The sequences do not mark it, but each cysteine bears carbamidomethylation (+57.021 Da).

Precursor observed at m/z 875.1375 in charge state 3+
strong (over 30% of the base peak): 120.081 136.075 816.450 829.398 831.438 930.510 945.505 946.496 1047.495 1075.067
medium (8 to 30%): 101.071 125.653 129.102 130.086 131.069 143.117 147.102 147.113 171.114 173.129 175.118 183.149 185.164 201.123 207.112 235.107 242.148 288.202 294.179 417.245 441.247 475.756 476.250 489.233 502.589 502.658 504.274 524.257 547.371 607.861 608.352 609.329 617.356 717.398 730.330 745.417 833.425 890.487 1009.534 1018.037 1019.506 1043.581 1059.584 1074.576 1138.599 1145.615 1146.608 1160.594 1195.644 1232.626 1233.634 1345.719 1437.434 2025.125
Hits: none found

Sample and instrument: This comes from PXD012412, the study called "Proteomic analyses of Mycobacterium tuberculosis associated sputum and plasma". Species listed for the study: Mycobacterium tuberculosis and Homo sapiens. The proteins were cleaved with trypsin. The spectra come from Q Exactive, and fragmentation was by HCD.